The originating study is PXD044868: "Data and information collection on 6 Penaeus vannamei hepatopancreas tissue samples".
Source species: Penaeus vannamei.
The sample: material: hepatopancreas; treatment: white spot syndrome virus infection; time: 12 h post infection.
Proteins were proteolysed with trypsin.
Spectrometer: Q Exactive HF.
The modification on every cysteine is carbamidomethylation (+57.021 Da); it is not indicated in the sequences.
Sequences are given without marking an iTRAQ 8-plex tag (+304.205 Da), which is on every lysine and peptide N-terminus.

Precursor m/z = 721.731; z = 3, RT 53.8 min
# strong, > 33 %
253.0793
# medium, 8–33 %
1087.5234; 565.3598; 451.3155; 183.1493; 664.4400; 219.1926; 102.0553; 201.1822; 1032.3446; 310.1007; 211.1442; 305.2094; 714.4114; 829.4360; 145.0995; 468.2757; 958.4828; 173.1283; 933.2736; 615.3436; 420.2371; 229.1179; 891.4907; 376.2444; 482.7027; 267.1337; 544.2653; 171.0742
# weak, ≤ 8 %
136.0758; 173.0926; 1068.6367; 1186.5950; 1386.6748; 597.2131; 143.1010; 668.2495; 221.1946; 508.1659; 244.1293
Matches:
- YFVDEEVEAIVNK - 0.99
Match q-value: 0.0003
Species: Penaeus vannamei
Observed mass: 2162.171 Da
Peaks accounted for: y1 at 451.3155, y2 at 565.3598, b1 at 468.2757, b2 at 615.3436, b3 at 714.4114, b4 at 829.4360, b5 at 958.4828, b6 at 1087.5234, b7 at 1186.5950, b9 at 1386.6748, immonium E at 102.0553, immonium Y at 136.0758